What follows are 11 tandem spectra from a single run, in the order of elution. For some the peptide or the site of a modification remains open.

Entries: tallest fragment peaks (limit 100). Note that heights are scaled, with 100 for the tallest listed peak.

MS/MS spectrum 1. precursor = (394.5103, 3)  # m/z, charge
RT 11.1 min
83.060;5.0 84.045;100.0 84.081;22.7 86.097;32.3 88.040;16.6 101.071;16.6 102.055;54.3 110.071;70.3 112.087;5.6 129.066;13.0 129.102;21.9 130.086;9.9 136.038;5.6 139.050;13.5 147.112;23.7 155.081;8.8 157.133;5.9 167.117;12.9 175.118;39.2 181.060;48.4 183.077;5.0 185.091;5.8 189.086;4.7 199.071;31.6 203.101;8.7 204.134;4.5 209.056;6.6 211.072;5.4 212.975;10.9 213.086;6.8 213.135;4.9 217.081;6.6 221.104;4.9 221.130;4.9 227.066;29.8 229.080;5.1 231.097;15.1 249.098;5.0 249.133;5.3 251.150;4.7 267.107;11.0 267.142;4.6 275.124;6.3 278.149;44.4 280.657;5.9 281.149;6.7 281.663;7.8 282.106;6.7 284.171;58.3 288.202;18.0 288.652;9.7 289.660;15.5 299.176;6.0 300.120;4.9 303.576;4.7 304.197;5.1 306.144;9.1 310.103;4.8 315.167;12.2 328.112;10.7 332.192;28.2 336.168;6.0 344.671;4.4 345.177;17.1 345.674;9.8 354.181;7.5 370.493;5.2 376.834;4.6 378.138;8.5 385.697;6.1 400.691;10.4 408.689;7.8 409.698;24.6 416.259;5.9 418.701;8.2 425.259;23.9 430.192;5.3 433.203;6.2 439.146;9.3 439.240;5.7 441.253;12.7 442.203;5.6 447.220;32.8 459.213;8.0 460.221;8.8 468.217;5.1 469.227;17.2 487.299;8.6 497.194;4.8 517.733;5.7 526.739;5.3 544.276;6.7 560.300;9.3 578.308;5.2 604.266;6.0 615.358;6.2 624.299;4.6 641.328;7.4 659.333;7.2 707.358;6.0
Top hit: EDTEEH[Oxidation]HLR (confidence 40%); EDTEEHH[Oxidation]LR (confidence 35%)
The fragments leave the site open.
Peak labels (first sequence): 84.045 [imm E-18], 110.071 [imm H], 102.055 [a1], 175.118 [y1], 86.097 [imm L/I], 227.066 [b2-18], 409.698 [y6-18^2], 425.259 [y3], 288.202 [y2], 469.227 [y7^2], 345.177 [y5-18^2], 88.040 [imm D], 289.660 [y4^2], 328.112 [b3-18], 560.300 [y4-18], 460.221 [y7-18^2], 418.701 [y6^2], 354.181 [y5^2], 281.149 [y4-17^2], 217.081 [a2], 707.358 [y5], 517.733 [y8-18^2], 112.087 [imm R-17], 526.739 [y8^2], 578.308 [y4], 213.135 [y3^2]

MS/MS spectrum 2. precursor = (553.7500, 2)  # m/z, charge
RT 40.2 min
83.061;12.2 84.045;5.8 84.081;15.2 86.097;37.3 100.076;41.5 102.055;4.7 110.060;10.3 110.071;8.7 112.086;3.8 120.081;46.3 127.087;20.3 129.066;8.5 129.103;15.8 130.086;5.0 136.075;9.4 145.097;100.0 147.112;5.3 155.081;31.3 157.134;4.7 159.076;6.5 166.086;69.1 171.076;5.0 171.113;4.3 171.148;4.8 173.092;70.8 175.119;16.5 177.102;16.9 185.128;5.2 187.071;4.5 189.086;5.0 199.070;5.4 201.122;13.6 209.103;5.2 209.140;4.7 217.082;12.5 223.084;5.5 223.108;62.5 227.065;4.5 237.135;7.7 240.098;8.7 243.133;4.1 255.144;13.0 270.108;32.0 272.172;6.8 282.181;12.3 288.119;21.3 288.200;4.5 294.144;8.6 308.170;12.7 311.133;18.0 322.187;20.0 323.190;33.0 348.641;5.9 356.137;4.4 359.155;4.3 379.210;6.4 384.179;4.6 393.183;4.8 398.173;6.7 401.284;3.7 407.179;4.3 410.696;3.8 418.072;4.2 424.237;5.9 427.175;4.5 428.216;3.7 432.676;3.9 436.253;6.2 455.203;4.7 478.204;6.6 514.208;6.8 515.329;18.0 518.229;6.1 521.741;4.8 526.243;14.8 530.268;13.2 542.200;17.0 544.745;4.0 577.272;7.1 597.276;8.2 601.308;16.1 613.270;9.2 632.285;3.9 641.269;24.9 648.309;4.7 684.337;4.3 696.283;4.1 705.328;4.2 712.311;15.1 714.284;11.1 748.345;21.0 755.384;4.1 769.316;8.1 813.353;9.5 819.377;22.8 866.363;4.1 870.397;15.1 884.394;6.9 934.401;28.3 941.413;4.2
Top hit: ATDAM[Oxidation]AHVAGF (confidence 99%)
Peak labels: 145.097 [a2], 173.092 [b2], 166.086 [y1], 223.108 [y2], 120.081 [imm F], 270.108 [b3-18], 155.081 [b2-18], 934.401 [y9], 819.377 [y8], 288.119 [b3], 748.345 [y7], 601.308 [y6], 530.268 [y5], 308.170 [int AHV], 217.082 [int TD], 714.284 [b7], 813.353 [b8], 110.071 [imm H], 294.144 [y3], 129.066 [int AG], 237.135 [int HV], 884.394 [b9], 398.173 [b8-18^2], 159.076 [int DA-28], 379.210 [int AHVA], 518.229 [y10^2], 348.641 [b7-18^2], 199.070 [int TD-18], 209.103 [int AH], 189.086 [int TD-28], 209.140 [int HV-28], 455.203 [int M[Oxidation]AHV], 427.175 [int AM[Oxidation]AH], 187.071 [int DA], 356.137 [int M[Oxidation]AH], 171.113 [int VA], 359.155 [b4], 407.179 [b8^2], 941.413 [b10], 755.384 [y8-64], 696.283 [b7-18], 544.745 [p-18^2]

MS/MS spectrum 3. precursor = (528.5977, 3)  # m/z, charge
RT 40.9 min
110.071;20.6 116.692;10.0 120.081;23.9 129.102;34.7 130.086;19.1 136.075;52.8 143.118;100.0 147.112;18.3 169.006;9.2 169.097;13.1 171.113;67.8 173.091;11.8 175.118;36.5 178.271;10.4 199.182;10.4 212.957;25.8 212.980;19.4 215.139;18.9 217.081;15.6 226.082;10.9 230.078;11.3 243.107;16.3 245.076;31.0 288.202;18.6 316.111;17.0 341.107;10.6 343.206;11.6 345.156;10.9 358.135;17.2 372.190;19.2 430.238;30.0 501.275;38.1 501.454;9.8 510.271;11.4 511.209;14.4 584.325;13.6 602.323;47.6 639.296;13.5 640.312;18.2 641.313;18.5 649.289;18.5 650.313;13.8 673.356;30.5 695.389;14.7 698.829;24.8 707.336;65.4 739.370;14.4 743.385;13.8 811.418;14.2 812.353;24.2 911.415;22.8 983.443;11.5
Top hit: AVDNQVYVATASPAR plus a sodium ion in place of a proton (+21.982 Da), site not determined (confidence 90%)
Peak labels: 143.118 [a2], 171.113 [b2], 707.336 [y13^2], 136.075 [imm Y], 602.323 [y6], 501.275 [y5], 175.118 [y1], 673.356 [y7], 430.238 [y4], 698.829 [y13-17^2], 812.353 [b7], 911.415 [b8], 649.289 [b6], 243.107 [int NQ], 169.097 [int PA], 173.091 [int AT], 343.206 [y3]

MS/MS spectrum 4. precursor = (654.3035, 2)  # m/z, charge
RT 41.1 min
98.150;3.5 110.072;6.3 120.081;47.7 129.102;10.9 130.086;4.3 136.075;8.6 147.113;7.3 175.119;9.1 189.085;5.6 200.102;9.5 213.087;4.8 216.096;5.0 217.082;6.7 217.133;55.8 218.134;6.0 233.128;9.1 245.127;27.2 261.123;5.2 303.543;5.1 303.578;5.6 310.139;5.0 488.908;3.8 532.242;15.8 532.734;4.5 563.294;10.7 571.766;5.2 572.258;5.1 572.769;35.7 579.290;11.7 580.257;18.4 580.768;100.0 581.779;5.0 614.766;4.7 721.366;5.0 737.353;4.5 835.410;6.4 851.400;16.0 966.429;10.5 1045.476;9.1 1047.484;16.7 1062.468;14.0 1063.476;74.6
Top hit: FPPDNSAP[Oxidation]YGAR (confidence 65%)
Peak labels: 580.768 [y11^2], 1063.476 [y10], 217.133 [a2], 120.081 [imm F], 245.127 [b2], 851.400 [y8], 532.242 [y10^2], 579.290 [y5], 966.429 [y9], 175.119 [y1], 1045.476 [y10-18], 136.075 [imm Y], 218.134 [a2+i], 571.766 [y11-18^2], 572.258 [y11-17^2], 310.139 [int PPD], 213.087 [int PD], 737.353 [y7]

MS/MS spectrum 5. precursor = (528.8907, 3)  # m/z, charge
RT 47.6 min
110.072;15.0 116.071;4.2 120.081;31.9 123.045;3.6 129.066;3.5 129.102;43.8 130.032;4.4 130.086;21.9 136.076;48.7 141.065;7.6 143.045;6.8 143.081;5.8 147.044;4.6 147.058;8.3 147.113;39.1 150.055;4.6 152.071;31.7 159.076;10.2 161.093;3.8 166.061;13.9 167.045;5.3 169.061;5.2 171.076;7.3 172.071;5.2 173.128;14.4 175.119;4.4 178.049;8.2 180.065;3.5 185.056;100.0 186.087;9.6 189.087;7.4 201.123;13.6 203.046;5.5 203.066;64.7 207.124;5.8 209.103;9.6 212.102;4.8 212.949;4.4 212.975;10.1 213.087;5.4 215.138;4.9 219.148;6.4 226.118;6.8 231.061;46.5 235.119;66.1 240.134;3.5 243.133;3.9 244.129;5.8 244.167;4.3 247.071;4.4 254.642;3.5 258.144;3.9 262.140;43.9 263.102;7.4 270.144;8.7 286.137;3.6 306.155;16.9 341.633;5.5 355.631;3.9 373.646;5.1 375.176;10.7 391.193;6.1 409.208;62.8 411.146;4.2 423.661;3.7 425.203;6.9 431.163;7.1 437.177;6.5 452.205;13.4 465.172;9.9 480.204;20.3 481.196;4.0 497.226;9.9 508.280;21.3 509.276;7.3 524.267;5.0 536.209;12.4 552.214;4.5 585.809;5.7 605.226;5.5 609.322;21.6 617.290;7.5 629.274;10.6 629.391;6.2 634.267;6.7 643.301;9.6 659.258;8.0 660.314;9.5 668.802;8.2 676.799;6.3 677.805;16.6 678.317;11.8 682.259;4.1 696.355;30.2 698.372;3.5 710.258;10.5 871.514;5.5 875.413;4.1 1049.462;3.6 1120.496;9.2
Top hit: not identified

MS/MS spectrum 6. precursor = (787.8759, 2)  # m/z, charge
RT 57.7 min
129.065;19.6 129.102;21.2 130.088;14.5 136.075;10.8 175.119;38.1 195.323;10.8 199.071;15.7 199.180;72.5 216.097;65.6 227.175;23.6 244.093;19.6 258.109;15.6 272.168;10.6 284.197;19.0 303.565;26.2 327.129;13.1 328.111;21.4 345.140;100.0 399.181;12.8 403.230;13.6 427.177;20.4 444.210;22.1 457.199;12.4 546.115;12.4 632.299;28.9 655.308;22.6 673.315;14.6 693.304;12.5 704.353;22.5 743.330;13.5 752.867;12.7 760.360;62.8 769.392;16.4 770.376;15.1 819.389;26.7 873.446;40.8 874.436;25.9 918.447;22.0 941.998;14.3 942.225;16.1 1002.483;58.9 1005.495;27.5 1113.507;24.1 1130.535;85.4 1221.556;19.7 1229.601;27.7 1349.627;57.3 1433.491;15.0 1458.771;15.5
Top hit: TNEVQELQNDLDR with an M+1 precursor (confidence 99%)
Peak labels: 345.140 [b3], 1130.535 [y9], 216.097 [b2], 760.360 [y6], 1002.483 [y8], 873.446 [y7], 175.119 [y1], 632.299 [y5], 1229.601 [y10], 1113.507 [y9-17], 444.210 [b4], 328.111 [b3-17], 427.177 [b4-17], 244.093 [int NE], 199.071 [b2-17], 258.109 [int QE], 403.230 [y3], 743.330 [y6-17], 327.129 [b3-18]

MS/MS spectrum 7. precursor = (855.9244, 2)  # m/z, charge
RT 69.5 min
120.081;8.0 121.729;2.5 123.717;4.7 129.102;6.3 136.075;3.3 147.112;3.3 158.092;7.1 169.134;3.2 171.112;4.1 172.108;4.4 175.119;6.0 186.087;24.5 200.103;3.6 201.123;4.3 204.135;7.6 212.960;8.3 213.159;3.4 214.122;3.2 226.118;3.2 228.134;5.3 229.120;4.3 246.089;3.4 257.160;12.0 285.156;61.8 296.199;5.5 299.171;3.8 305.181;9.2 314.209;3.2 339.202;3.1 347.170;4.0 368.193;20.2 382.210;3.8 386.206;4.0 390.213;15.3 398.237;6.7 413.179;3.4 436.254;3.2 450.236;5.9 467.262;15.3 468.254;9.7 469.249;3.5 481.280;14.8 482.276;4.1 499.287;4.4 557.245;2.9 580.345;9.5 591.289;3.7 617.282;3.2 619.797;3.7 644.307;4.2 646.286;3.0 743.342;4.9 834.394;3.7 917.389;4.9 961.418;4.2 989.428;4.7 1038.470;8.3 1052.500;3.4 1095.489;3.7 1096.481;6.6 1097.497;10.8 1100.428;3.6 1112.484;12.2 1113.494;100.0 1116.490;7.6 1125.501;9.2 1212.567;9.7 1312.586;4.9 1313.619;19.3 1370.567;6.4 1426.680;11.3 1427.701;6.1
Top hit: NAVITVP[Oxidation]AYFNDSQR (confidence 70%)
Peak labels: 1113.494 [y9], 285.156 [b3], 186.087 [b2], 1313.619 [y11], 390.213 [y3], 481.280 [b5-18], 257.160 [a3], 1426.680 [y12], 1212.567 [y10], 580.345 [b6-18], 120.081 [imm F], 158.092 [a2], 398.237 [b4], 1096.481 [y9-17], 175.119 [y1], 296.199 [int VIT-18], 499.287 [b5], 201.123 [int TV], 171.112 [int AV], 1095.489 [y9-18], 213.159 [int VI], 136.075 [imm Y], 314.209 [int VIT], 557.245 [y9^2]

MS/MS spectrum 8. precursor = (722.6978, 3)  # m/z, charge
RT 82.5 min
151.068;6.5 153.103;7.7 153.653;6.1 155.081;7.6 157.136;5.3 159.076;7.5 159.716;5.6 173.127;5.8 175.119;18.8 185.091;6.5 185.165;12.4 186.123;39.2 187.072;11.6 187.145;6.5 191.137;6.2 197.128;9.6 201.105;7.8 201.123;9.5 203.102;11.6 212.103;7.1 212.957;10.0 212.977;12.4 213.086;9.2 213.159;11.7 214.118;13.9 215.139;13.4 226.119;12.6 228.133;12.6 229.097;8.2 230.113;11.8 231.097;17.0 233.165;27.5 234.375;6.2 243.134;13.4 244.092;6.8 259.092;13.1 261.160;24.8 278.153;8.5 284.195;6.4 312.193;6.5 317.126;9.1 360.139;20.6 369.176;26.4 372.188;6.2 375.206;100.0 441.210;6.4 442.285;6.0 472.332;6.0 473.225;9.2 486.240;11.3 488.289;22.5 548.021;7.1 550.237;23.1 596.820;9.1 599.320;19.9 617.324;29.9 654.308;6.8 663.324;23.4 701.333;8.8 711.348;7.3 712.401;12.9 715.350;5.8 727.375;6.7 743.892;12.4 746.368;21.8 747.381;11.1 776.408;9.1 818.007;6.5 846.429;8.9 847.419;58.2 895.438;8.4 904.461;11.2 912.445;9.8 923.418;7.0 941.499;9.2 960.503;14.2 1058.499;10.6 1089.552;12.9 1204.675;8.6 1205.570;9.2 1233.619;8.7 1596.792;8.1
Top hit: LFLNETQTEEITEEIPMK with an M+1 precursor (confidence 99%)
Peak labels: 375.206 [y3], 847.419 [y7], 617.324 [b5], 233.165 [a2], 261.160 [b2], 488.289 [b4], 746.368 [y6], 360.139 [int TEE], 599.320 [b5-18], 960.503 [y8], 1089.552 [y9], 1058.499 [b9-18], 1205.570 [b10], 473.225 [int TEEI], 846.429 [b7], 278.153 [y2], 715.350 [y12-18^2]

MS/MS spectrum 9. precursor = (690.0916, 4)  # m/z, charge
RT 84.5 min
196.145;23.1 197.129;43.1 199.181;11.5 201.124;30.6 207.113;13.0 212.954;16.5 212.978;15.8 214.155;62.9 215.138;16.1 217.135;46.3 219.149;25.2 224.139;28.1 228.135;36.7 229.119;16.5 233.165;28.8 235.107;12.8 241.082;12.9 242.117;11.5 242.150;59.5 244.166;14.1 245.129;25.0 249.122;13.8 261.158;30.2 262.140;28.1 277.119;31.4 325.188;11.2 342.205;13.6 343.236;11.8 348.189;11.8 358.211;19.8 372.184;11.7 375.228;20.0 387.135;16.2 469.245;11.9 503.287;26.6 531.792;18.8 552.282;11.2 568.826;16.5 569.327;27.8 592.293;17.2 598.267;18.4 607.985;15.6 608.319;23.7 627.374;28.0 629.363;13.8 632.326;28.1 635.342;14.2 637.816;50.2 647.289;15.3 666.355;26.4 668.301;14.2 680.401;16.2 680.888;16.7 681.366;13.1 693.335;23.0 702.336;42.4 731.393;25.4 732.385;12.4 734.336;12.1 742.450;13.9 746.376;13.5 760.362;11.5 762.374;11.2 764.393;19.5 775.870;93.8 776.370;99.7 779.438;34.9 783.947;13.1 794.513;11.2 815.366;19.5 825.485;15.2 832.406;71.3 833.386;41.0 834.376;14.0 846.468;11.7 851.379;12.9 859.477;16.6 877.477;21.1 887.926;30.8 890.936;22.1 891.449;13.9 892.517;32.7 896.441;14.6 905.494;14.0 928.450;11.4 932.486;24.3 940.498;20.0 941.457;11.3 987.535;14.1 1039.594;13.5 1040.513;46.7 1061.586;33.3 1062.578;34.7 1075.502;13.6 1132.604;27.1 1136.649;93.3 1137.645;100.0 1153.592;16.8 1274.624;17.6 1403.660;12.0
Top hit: GTTGTQASFLQLFEGDDQKVEQLDK with an M+2 precursor (confidence 99%)
Peak labels: 776.370 [y13^2+i], 775.870 [y13^2], 832.406 [y14^2], 637.816 [y11^2], 702.336 [y12^2], 833.386 [b9-18], 887.926 [y15-17^2], 262.140 [y2], 632.326 [y5], 503.287 [y4], 731.393 [y6], 693.335 [y12-18^2], 375.228 [y3], 1274.624 [y11], 859.477 [y7], 896.441 [y15^2], 987.535 [y8], 834.376 [b9-17], 1075.502 [b11-17], 851.379 [b9], 1403.660 [y12], 348.189 [int SFL], 242.117 [b3-18]

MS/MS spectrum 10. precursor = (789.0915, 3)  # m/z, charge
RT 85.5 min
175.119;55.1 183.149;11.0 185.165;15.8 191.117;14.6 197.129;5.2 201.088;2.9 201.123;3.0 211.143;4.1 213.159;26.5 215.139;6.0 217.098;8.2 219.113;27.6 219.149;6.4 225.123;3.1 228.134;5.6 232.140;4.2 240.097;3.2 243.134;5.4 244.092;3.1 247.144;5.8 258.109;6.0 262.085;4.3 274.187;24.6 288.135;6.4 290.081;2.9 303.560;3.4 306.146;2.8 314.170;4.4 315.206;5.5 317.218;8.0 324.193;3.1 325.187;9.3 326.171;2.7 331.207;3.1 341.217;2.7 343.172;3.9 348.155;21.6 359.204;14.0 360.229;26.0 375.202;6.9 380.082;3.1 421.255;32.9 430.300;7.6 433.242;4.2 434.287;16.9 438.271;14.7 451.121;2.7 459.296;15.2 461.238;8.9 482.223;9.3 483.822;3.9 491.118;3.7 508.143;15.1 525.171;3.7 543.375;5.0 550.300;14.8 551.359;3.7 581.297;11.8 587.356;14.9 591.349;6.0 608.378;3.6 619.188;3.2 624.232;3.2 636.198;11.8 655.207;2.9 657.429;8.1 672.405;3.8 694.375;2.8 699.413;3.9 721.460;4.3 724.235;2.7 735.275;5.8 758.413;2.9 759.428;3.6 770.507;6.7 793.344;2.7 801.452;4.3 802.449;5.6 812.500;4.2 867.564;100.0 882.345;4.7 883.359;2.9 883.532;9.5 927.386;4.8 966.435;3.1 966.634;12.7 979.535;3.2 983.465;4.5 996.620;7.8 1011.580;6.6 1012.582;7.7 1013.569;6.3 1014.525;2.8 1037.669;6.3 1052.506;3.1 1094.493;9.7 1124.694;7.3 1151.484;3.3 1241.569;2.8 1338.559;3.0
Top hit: VIFVQGGGC[Trioxidation]GQFSAVPLNLIGLK (confidence 85%)
Peak labels: 867.564 [y8], 213.159 [b2], 360.229 [b3], 434.287 [y8^2], 185.165 [a2], 459.296 [b4], 587.356 [b5], 438.271 [int PLNL], 966.634 [y9], 1094.493 [b11], 325.187 [int PLN], 657.429 [y6], 317.218 [y3], 430.300 [y4], 1124.694 [y11], 375.202 [int FVQ], 770.507 [y7], 288.135 [int FSA-18], 1037.669 [y10], 483.822 [y9^2], 608.378 [int PLNLIG], 966.435 [b10], 758.413 [b8], 1241.569 [b12], 306.146 [int FSA], 341.217 [int LNL]

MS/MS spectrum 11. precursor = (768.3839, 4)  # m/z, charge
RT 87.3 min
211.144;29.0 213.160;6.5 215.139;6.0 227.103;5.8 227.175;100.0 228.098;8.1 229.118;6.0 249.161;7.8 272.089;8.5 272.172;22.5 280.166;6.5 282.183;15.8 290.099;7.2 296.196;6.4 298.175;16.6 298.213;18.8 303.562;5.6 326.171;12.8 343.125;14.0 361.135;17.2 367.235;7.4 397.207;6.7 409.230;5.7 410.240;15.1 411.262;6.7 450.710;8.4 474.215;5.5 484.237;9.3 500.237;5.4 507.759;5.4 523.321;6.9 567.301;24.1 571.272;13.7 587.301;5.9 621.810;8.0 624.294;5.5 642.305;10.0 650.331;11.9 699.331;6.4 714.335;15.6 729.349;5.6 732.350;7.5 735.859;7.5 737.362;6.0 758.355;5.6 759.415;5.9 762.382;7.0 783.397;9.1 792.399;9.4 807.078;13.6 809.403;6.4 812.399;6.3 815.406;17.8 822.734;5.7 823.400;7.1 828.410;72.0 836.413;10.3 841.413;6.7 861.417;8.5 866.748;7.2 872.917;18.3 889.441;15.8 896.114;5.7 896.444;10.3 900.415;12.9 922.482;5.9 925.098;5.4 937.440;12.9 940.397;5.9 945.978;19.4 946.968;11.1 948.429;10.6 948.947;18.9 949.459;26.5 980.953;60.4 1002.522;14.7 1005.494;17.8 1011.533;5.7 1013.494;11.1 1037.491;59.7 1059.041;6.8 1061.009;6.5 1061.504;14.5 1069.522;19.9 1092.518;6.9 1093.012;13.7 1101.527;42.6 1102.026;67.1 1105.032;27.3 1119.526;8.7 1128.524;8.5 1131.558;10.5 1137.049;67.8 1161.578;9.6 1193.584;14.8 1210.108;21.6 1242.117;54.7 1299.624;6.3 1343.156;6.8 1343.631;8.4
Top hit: LLASSDPLAQISEDRPYAELWM[Oxidation]GTHPR with an M+1 precursor (confidence 99%)
Peak labels: 227.175 [b2], 828.410 [y21^3], 1137.049 [y19^2], 1102.026 [y18^2+i], 980.953 [y16^2], 1037.491 [y17^2], 1242.117 [y21^2], 1101.527 [y18^2], 211.144 [int PL], 567.301 [y5], 272.172 [y2], 1210.108 [y21-64^2], 1069.522 [y18-64^2], 298.213 [b3], 872.917 [y14^2], 815.406 [y13^2], 1005.494 [y17-64^2], 361.135 [int ASSD], 282.183 [int PLA], 714.335 [y6], 410.240 [int PLAQ], 1193.584 [y20^2], 1093.012 [y18-17^2], 900.415 [y7], 937.440 [y15^2], 326.171 [int DPL], 1013.494 [y8], 836.413 [y7-64], 1128.524 [y19-17^2], 272.089 [int SSD-18], 450.710 [y7^2], 367.235 [b4-18], 290.099 [int SSD], 866.748 [y22^3], 1092.518 [y18-18^2], 523.321 [int PLAQI], 1343.156 [y23^2], 397.207 [int DPLA], 1299.624 [y22^2], 737.362 [y12^2], 587.301 [b6], 409.230 [y3], 758.355 [y19^3]

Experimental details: The sample was obtained from Bos taurus. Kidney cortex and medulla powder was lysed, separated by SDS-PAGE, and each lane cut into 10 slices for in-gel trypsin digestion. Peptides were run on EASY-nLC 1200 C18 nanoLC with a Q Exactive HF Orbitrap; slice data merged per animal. Recorded for this sample: strain: German Holstein; material: kidney cortex and medulla; medium: total mixed ration, 15% crude protein. Digest: trypsin. The measurements were made on Q Exactive HF.